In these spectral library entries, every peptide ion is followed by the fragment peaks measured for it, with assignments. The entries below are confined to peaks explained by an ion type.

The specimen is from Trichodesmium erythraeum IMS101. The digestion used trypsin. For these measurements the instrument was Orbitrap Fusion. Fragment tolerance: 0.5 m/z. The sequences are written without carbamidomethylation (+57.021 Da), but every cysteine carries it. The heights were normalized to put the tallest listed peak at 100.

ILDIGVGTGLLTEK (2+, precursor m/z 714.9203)
129.12/7(y1-H2O)  147.10/9(y1)  199.19/64(a2)  227.21/41(b2)  276.18/7(y2)
342.15/100(b3)  377.22/27(y3)  427.23/8(a4)  490.27/26(y4)  660.36/20(y6)
661.37/8(y6 13C)  761.39/14(y7)  800.40/14(y8-H2O)  818.42/86(y8)  819.42/40(y8 13C)
917.52/18(y9)  918.49/8(y9 13C)  956.45/9(y10-H2O)  974.46/86(y10)  975.50/33(y10 13C)
1087.57/19(y11)  1088.55/13(y11 13C)  1202.65/37(y12)  1203.58/21(y12 13C)
Certainty: 0.99